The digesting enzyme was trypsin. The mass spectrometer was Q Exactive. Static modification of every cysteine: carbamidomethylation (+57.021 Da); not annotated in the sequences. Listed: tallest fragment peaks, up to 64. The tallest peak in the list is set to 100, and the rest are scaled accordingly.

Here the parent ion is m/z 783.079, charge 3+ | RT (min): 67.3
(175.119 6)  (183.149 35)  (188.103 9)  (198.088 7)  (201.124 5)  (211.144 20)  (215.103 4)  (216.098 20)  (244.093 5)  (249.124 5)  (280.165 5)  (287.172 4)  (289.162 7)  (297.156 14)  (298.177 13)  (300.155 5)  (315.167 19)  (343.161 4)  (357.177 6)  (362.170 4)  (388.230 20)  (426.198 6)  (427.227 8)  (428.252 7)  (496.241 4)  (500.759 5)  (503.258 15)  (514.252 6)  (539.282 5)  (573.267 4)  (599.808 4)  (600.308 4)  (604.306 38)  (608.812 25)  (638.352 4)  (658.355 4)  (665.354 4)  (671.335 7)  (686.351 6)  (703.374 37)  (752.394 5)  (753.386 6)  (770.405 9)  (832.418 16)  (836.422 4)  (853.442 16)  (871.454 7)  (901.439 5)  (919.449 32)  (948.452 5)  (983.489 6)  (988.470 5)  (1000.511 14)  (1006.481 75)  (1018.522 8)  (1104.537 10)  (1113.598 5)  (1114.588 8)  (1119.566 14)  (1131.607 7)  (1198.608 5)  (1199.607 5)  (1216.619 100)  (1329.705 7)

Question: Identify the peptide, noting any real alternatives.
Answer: NTVIDQVTFLPISSEVTDVNR
Est. probability: 99%

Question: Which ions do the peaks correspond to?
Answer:
175.119 → y1
183.149 → LP-CO internal
188.103 → a2
198.088 → b2-H2O
201.124 → TV internal
211.144 → LP internal
215.103 → DV internal
216.098 → b2
244.093 → DQ internal
249.124 → TF internal
280.165 → PIS-H2O internal
287.172 → a3
289.162 → y2
297.156 → b3-H2O
298.177 → PIS internal
315.167 → b3
343.161 → DQV internal
357.177 → IDQ internal
388.230 → y3
428.252 → b4
503.258 → y4
514.252 → PISSE internal
599.808 → y11-H2O^2+
600.308 → y11-H2O^2+ iso1
604.306 → y5
608.812 → y11^2+
665.354 → y12^2+
671.335 → b6
686.351 → y6-NH3
703.374 → y6
752.394 → b7-H2O
770.405 → b7
832.418 → y7
853.442 → b8-H2O
871.454 → b8
901.439 → y8-H2O
919.449 → y8
988.470 → y9-H2O
1000.511 → b9-H2O
1006.481 → y9
1018.522 → b9
1113.598 → b10-H2O
1114.588 → b10-NH3
1119.566 → y10
1131.607 → b10
1198.608 → y11-H2O
1199.607 → y11-H2O iso1
1216.619 → y11
1329.705 → y12

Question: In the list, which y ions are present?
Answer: y1, y2, y3, y4, y5, y6, y7, y8, y9, y10, y11 and y12.

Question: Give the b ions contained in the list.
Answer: b2, b3, b4, b6, b7, b8, b9 and b10.